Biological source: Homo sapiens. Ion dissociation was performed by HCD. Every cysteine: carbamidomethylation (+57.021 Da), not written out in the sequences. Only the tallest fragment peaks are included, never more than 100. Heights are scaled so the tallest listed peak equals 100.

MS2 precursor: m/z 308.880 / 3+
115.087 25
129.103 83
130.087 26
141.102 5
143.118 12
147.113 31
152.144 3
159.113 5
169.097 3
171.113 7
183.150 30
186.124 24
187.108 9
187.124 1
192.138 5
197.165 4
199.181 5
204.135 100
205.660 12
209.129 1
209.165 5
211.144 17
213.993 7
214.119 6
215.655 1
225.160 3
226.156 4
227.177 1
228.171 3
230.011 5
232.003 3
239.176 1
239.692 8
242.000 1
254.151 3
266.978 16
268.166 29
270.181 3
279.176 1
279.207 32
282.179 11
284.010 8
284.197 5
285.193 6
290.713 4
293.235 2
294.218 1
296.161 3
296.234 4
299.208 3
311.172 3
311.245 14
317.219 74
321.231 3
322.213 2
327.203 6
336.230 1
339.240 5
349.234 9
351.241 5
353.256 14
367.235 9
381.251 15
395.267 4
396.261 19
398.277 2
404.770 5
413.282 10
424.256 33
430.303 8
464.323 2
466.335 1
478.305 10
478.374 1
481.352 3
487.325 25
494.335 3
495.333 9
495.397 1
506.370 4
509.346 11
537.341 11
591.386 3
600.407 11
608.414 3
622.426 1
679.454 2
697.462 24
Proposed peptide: VKPLGLLGK [99%]
Calculated mass: 923.6168 Da; Matched intensity: 63%; Bonds covered: 8 of 8; From protein: Retinoic acid early transcript 1E (RAET1E, Q8TD07); Residues: 71-79; Protein's organism: Homo sapiens
Peak identities: 204.135: y2 | 129.103: y1-H2O | 317.219: y3 | 147.113: y1 | 268.166: int. PLG | 130.087: y1-NH3 | 487.325: y5 | 186.124: y2-H2O | 697.462: y7 | 396.261: int. KPLG | 211.144: b2-NH3 | 381.251: b8-NH3 2+ | 143.118: int. LG-CO | 600.407: y6 | 478.305: b5-NH3 | 413.282: y8 2+ | 349.234: y7 2+ | 187.108: y2-NH3 | 495.333: b5 | 430.303: y4 | 171.113: int. LG | 404.770: y8-NH3 2+ | 159.113: y3 2+ | 284.197: int. LGL | 339.240: int. KPL | 199.181: int. LL-CO | 226.156: int. KP | 608.414: b6 | 591.386: b6-NH3 | 494.335: int. PLGLL | 228.171: b2 | 299.208: y3-H2O | 227.177: int. LL | 215.655: y4 2+